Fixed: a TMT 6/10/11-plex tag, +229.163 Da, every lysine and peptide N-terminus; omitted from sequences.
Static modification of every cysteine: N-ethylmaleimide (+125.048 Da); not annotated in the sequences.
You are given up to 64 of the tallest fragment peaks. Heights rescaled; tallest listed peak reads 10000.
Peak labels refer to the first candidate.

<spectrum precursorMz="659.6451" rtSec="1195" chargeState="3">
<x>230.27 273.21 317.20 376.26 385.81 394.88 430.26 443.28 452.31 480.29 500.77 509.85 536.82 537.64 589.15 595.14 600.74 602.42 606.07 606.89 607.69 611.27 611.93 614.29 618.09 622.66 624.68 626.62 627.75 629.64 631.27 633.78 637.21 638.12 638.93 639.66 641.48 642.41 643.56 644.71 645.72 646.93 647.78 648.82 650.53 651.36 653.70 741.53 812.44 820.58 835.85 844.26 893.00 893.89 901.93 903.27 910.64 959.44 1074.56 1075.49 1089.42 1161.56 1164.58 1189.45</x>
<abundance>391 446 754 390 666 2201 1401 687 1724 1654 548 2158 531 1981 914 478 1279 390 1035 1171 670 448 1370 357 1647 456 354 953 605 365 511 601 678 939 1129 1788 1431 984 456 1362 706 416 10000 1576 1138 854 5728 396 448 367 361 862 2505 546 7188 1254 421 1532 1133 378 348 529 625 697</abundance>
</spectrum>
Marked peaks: 394.88: y6++; 903.27: y7 +D; 452.31: y7++; 509.85: y8++ +D; 614.29: b2 +RC; 959.44: b5 +VMD; 480.29: b5++; 1074.56: b6 +D; 537.64: b6++; 1189.45: b7 +D; 901.93: b12++; 893.00: b12-H2O++; 844.26: b4 or b11++; 653.70: prec-H2O+++; 1075.49: b6 13C
Putative peptide: RCVMDDDNEVRDR, probability 99%
Chemical formula: C75[13C]4H130N25[15N]O29S2
Theoretical neutral mass: 1975.9043 Da
Error: +4.6 ppm
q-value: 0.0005
From protein: Coatomer subunit gamma-1 (Copg1, Q9QZE5)
Precursor neutral mass: 1975.913 Da
Order not fixed by the main ion series: R1-C2, V3-D5, N8-D12

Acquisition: Species sampled: Mus musculus. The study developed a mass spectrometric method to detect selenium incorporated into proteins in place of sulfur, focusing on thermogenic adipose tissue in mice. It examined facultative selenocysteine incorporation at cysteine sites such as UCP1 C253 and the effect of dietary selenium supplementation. The protease here was trypsin. MS/MS on LTQ Orbitrap Velos, fragmentation by CID. MS2 resolution: low (0.5 m/z tolerance).